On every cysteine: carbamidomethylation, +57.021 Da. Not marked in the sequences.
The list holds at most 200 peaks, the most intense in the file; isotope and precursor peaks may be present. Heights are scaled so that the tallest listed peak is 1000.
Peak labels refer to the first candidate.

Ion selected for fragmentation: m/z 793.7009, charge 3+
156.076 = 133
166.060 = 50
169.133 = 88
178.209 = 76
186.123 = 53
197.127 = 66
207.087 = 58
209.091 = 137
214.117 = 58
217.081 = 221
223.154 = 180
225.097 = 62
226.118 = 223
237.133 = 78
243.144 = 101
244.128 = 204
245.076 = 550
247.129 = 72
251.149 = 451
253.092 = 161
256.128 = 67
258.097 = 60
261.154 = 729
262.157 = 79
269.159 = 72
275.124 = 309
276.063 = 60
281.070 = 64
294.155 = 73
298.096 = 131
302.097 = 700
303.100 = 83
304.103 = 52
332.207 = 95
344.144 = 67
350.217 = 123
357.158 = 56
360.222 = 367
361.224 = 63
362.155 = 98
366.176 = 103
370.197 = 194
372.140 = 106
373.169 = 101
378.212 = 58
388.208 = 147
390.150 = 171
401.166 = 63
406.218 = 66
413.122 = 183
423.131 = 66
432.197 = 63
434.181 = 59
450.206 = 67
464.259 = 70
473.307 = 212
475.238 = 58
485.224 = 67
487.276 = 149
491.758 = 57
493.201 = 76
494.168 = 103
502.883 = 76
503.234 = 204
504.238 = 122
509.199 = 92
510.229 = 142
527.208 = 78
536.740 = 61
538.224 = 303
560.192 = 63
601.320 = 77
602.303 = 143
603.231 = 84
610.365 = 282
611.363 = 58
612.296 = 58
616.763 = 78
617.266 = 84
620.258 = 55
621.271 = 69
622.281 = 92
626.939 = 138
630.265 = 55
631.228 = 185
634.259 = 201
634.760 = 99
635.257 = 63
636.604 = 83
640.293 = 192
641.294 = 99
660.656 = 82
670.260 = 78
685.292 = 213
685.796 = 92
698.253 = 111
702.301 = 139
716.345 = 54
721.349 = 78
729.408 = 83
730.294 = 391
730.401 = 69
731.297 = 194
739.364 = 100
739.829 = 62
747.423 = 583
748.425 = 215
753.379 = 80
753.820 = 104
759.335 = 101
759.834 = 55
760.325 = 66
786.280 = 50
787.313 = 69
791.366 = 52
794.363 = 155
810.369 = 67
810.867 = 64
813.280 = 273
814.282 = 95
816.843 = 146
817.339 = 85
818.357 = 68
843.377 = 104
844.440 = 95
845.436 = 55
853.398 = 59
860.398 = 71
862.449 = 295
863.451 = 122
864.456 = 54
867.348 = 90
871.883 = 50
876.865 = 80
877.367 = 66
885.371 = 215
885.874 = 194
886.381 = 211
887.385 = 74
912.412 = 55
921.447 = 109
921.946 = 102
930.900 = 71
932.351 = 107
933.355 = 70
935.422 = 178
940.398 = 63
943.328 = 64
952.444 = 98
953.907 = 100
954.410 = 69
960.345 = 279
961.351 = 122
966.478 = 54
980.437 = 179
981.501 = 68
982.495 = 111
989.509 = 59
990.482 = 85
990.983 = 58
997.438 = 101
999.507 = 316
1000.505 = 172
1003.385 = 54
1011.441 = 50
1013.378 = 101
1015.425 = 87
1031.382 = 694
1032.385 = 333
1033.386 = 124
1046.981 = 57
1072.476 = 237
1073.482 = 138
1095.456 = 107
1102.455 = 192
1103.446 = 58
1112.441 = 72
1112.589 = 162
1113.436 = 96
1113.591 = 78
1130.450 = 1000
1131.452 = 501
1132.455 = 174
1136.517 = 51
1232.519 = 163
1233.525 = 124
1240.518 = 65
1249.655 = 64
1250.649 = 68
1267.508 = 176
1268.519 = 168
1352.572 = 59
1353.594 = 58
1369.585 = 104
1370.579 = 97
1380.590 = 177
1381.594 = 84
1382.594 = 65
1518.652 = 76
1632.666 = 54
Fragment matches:
261.154 y(2) +NK
360.222 y(3) +V
473.307 y(4) +L
610.365 y(5) +H
747.423 y(6) +H
862.449 y(7) +N[Deamidated]
999.507 y(8) +H
1112.589 y(9) +L
1249.655 y(10) +H
921.447 y(15)^2+
245.076 b(2) +DE
302.097 b(3) +G
401.166 b(4) +V
538.224 b(5) +H
698.253 b(6) +C
813.280 b(7) +D
960.345 b(8) +F
1031.382 b(9) +A
1130.450 b(10) +V
1267.508 b(11) +H
634.259 b(11)^2+
1380.590 b(12) +L
759.335 b(13)^2+ +H
1632.666 b(14) +N[Deamidated]
816.843 b(14)^2+
885.371 b(15)^2+ +H
953.907 b(16)^2+ +H
243.144 y(2)-18
244.128 y(2)-17
730.401 y(6)-17
1013.378 b(9)-18
1112.441 b(10)-18
876.865 b(15)-17^2+
217.081 a(2)
373.169 a(4)
510.229 a(5)
670.260 a(6)
932.351 a(8)
1003.385 a(9)
1102.455 a(10)
186.123 int. VN-28
214.117 int. VN
223.154 int. HL-28
225.097 int. HN[Deamidated]-28
237.133 int. VH
247.129 int. HH-28
251.149 int. HL
253.092 int. HN[Deamidated]
275.124 int. HH
276.063 int. CD
294.155 int. GVH
298.096 int. HC
350.217 int. VHL
366.176 int. LHN[Deamidated]
388.208 int. HLH
390.150 int. HN[Deamidated]H
413.122 int. HCD
423.131 int. CDF
464.259 int. HLVN
487.276 int. VHLH
494.168 int. CDFA
503.234 int. HLHN[Deamidated]
527.208 int. HN[Deamidated]HH
560.192 int. HCDF
262.157 y(2) isotope
303.100 b(3) isotope
361.224 y(3) isotope
504.238 int. HLHN[Deamidated] isotope
611.363 y(5) isotope
634.760 b(11)^2+ isotope
635.257 b(11)^2+ 2nd isotope
748.425 y(6) isotope
759.834 b(13)^2+ isotope
814.282 b(7) isotope
817.339 b(14)^2+ isotope
863.451 y(7) isotope
864.456 y(7) 2nd isotope
877.367 b(15)-17^2+ isotope
885.874 b(15)^2+ isotope
886.381 b(15)^2+ 2nd isotope
921.946 y(15)^2+ isotope
933.355 a(8) isotope
954.410 b(16)^2+ isotope
961.351 b(8) isotope
1000.505 y(8) isotope
1032.385 b(9) isotope
1033.386 b(9) 2nd isotope
1113.436 b(10)-18 isotope
1113.591 y(9) isotope
1131.452 b(10) isotope
1132.455 b(10) 2nd isotope
1250.649 y(10) isotope
1268.519 b(11) isotope
1381.594 b(12) isotope
1382.594 b(12) 2nd isotope
Peptide call: DEGVHCDFAVHLHN[Deamidated]HHLVNK (prob. 0.99)
Modifications: deamidation on N14; Elemental formula: C103H151N33O31S; Precursor error: -7.0 ppm; Species: Flavobacterium johnsoniae; Observed mass: 2378.081 Da; Residues whose order the peaks leave open: D1-E2, N19-K20

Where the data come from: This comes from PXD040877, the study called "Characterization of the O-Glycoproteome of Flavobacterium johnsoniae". Origin (species): Flavobacterium johnsoniae UW101. Experimental condition: strain: UW101; material: soluble fraction; extract: SDS-PAGE gel bands, trypsin digest. The protease used was trypsin. Measured on Orbitrap Fusion Lumos.